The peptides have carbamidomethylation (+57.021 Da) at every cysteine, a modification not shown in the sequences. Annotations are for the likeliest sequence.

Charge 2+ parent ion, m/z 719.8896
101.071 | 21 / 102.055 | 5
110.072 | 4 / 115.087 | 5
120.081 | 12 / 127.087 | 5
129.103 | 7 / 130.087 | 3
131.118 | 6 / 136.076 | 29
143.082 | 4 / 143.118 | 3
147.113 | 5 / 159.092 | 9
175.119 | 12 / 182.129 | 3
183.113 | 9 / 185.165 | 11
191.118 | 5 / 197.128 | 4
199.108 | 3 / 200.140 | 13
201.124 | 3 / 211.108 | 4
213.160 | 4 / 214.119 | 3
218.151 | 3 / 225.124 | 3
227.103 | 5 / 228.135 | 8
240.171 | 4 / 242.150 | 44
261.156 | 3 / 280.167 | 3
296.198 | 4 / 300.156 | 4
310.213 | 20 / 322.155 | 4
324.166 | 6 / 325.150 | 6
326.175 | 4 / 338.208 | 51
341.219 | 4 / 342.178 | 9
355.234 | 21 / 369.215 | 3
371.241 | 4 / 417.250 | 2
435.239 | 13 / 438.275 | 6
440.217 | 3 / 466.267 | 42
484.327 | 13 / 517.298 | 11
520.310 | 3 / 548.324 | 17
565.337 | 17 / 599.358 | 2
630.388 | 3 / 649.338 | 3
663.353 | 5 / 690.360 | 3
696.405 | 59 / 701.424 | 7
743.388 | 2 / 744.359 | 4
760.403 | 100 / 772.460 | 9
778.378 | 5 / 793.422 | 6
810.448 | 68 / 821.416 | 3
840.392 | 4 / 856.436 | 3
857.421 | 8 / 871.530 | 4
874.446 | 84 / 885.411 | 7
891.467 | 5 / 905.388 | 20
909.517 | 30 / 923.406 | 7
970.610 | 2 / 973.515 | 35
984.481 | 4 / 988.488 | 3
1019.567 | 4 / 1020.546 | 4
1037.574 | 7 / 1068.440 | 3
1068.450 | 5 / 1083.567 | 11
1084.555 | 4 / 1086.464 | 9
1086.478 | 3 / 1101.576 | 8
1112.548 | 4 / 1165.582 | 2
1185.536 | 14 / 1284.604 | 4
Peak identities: 101.07 imm(Q); 175.12 y1; 197.13 a2; 200.14 int. QV-CO; 214.12 int. VN; 225.12 b2; 228.14 int. QV; 242.15 int. IQ; 310.21 a3; 322.16 y2; 338.21 b3; 341.22 int. IQV; 342.18 int. QVN; 355.23 int. LIQ; 371.24 y3-CH4SO; 435.24 y3; 438.28 a4; 440.22 int. NPDI; 466.27 b4; 484.33 y4-CH4SO; 548.32 y4; 565.34 b5; 663.35 y5; 696.41 y6-CH4SO; 760.40 y6; 810.45 y7-CH4SO; 856.44 y7-H2O; 857.42 y7-NH3; 874.45 y7; 891.47 b8; 909.52 y8-CH4SO; 973.52 y8; 1037.57 y9-CH4SO; 1083.57 y9-H2O; 1084.56 y9-NH3; 1101.58 y9
Interpretation: [Gln->pyro-Glu]-QLIQVNPDILM[Oxidation]R
How sure: high, 99%
Theoretical neutral mass: 1437.7650 Da
Error: -0.2 ppm
Matched intensity: 69%
Bond coverage: 10 of 11
Protein: Catabolite activator protein (crp, A0A094XFJ0)
Location: 105-116
Order not shown by the fragments: Q1-L2

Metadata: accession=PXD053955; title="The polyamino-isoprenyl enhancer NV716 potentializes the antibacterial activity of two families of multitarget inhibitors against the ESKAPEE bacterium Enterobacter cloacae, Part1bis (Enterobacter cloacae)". The sample comes from Enterobacter cloacae. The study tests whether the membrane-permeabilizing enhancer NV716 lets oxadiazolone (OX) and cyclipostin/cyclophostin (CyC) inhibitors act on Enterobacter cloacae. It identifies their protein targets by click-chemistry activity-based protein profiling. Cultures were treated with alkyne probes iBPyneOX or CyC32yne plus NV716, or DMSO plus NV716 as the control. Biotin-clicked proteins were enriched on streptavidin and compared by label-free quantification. The sample: strain: ATCC 23355; material: cell lysate; extract: streptavidin enrichment of click-labelled proteins. Enzyme used for proteolysis: trypsin. What were the spectra measured on? Q Exactive Plus. Fragment peaks have been charge-reduced to 1+ wherever their charge could be determined.